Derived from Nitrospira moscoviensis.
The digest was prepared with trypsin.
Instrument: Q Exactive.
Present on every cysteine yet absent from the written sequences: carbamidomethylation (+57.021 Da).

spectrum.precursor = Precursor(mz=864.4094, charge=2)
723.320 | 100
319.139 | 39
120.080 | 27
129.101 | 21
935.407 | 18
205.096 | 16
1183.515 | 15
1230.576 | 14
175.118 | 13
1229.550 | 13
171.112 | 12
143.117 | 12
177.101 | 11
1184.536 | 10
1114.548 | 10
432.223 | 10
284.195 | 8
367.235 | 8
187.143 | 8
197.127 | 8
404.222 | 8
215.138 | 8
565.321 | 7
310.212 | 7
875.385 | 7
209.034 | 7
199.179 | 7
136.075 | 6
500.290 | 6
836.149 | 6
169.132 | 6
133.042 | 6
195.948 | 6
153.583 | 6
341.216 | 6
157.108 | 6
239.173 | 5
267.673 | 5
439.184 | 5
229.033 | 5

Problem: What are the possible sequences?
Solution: GFNLITFPDPAYCGR - 99%

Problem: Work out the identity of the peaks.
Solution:
120.08: F immonium
133.04: C(cam) immonium
136.08: Y immonium
157.11: y1-18
175.12: y1
177.10: a2
187.14: int(IT-28)
197.13: int(IT-18)
205.10: b2
215.14: int(IT)
319.14: b3
341.22: int(NLI)
432.22: b4
723.32: y6
935.41: y8
1183.52: y10

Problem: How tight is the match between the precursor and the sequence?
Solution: The m/z should be 864.4141 in theory, so the error is -5.5 ppm.

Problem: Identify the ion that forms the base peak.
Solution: The peak at m/z 723.320 is y6: the last 6 residues (PAYCGR), charge 1+.

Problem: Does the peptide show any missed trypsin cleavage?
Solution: Zero missed sites.

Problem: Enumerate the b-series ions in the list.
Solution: b2, b3 and b4.